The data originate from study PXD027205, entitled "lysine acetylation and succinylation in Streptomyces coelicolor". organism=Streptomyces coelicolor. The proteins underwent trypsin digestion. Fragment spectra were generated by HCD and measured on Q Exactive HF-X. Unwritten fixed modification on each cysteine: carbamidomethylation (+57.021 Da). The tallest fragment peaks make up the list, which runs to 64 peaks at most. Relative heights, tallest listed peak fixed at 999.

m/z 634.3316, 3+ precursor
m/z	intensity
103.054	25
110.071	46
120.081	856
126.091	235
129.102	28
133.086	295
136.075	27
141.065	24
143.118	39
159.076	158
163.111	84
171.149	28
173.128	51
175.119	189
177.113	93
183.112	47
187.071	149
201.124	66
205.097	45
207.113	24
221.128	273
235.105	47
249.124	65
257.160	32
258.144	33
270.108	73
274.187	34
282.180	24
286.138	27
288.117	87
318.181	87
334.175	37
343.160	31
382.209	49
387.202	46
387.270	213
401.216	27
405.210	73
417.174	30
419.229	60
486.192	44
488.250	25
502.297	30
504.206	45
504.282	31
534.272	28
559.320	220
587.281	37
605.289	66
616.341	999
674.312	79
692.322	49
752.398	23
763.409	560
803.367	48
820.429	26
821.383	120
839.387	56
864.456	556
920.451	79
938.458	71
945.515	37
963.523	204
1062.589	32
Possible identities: {"DATFK(+42.01)SFVVTFGGDLVR": "99%"}
Mods: acetylation on K5
Formula: C88H133N21O26
Matched intensity: 88%
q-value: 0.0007
Protein: SUF system FeS cluster assembly SufBD core domain-containing protein (SCO1924, Q9XAD2)
Residues: 207-223
Organism: Streptomyces coelicolor
Precursor neutral mass: 1899.973 Da
Residues whose order the peaks leave open: D1-A2, F4-K5
Identified fragments:
103.054	25	n/a
110.071	46	n/a
120.081	856	imm. F
126.091	235	imm. K(ac)-NH3
129.102	28	n/a
133.086	295	n/a
136.075	27	n/a
141.065	24	n/a
143.118	39	imm. K(ac)
159.076	158	a2
163.111	84	n/a
171.149	28	n/a
173.128	51	VT-CO internal
175.119	189	y1
177.113	93	n/a
183.112	47	VT-H2O internal
187.071	149	b2
201.124	66	VT internal
205.097	45	FG internal
207.113	24	SF-CO internal
221.128	273	TF-CO internal
235.105	47	SF internal
249.124	65	TF internal
257.160	32	y2-NH3
258.144	33	K(+42.01)S internal
270.108	73	b3-H2O
274.187	34	y2
282.180	24	n/a
286.138	27	GDL internal
288.117	87	b3
318.181	87	FK(+42.01) internal
334.175	37	SFV internal
343.160	31	GGDL internal
382.209	49	y7 2+
387.202	46	FK(+42.01)S-H2O internal
387.270	213	y3
401.216	27	TFK(+42.01)-H2O internal
405.210	73	FK(+42.01)S internal
417.174	30	b4-H2O
419.229	60	TFK(+42.01) internal
486.192	44	n/a
488.250	25	n/a
502.297	30	y4
504.206	45	n/a
504.282	31	K(+42.01)SFV internal
534.272	28	n/a
559.320	220	y5
587.281	37	b5-H2O
605.289	66	b5
616.341	999	y6
674.312	79	b6-H2O
692.322	49	b6
752.398	23	n/a
763.409	560	y7
803.367	48	n/a
820.429	26	n/a
821.383	120	b7-H2O
839.387	56	b7
864.456	556	y8
920.451	79	b8-H2O
938.458	71	b8
945.515	37	y9-H2O
963.523	204	y9
1062.589	32	y10